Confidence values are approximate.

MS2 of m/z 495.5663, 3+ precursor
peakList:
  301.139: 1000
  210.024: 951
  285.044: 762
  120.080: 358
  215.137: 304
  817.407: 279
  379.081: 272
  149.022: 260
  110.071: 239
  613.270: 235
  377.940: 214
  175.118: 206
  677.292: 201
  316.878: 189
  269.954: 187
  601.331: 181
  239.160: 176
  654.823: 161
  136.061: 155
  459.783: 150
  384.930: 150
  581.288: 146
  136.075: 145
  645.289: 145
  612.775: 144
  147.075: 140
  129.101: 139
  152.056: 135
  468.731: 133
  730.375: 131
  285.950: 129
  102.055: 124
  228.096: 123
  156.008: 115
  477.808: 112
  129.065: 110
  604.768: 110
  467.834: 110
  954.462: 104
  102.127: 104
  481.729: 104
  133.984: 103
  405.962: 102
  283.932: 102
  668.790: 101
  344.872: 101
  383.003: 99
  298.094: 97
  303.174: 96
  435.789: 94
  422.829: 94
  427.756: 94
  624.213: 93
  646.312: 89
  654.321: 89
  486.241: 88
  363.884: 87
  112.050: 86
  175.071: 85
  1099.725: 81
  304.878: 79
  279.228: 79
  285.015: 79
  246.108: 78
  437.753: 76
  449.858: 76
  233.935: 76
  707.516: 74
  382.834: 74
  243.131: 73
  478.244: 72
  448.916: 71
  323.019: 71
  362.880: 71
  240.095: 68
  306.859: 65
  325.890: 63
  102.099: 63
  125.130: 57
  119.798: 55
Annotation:
ion	m/z
y1 +R	175.12
y2 +Q	303.17
y5 +ANL	601.33
y6 +E	730.38
y7 +S	817.41
y8 +H	954.46
b2 +LE	243.13
y8-18(2+)	468.73
y10-18(2+)	612.78
y10-17(2+)	613.27
y11-18(2+)	677.29
a2	215.14
E immonium	102.06
H immonium	110.07
Candidates:
* LEQC[Carbamidomethyl]HSEANLQR: 99%
PTMs: carbamidomethylation on C4; Share of listed intensity explained: 20%; Protein's organism: Bos taurus

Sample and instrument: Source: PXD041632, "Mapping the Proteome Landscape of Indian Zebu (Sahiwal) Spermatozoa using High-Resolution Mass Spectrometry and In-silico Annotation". This one is from Bos taurus. Experimental condition: strain: Sahiwal; material: spermatozoa. The sample was digested using trypsin. The mass spectrometer was maXis.